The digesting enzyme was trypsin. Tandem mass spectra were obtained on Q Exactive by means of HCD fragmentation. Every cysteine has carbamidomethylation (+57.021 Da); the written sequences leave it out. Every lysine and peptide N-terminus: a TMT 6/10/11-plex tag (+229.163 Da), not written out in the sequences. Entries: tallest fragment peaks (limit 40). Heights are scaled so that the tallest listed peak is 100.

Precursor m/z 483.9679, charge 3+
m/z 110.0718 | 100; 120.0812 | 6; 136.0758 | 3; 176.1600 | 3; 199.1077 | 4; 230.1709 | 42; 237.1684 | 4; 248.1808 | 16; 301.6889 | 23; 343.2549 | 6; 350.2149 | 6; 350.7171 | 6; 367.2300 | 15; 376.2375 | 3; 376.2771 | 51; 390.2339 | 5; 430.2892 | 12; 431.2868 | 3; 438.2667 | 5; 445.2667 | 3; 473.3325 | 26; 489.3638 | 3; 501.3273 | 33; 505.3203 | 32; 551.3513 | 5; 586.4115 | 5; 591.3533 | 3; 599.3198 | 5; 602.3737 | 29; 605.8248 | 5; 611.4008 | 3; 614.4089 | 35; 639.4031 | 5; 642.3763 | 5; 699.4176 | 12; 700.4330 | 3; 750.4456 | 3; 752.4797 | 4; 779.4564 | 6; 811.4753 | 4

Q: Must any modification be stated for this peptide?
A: No, there is none to report.

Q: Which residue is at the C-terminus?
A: Lysine [K].

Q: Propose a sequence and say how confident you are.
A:
- LSALHPPEK | 99%

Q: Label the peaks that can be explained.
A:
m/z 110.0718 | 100 immonium H; 120.0812 | 6 ?; 136.0758 | 3 ?; 176.1600 | 3 ?; 199.1077 | 4 ?; 230.1709 | 42 tag ion; 237.1684 | 4 ?; 248.1808 | 16 ?; 301.6889 | 23 y3^2+; 343.2549 | 6 b1; 350.2149 | 6 y4^2+; 350.7171 | 6 ?; 367.2300 | 15 b5-H2O^2+; 376.2375 | 3 b5^2+; 376.2771 | 51 y1; 390.2339 | 5 ?; 430.2892 | 12 b2; 431.2868 | 3 ?; 438.2667 | 5 ?; 445.2667 | 3 ?; 473.3325 | 26 a3; 489.3638 | 3 ?; 501.3273 | 33 b3; 505.3203 | 32 y2; 551.3513 | 5 ?; 586.4115 | 5 a4; 591.3533 | 3 ?; 599.3198 | 5 ?; 602.3737 | 29 y3; 605.8248 | 5 ?; 611.4008 | 3 ?; 614.4089 | 35 b4; 639.4031 | 5 ?; 642.3763 | 5 ?; 699.4176 | 12 y4; 700.4330 | 3 ?; 750.4456 | 3 ?; 752.4797 | 4 ?; 779.4564 | 6 ?; 811.4753 | 4 ?

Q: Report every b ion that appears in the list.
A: b1, b2, b3, b4 and b5.

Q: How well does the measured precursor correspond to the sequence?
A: Theoretical m/z = 483.9658, thus error = +4.3 ppm.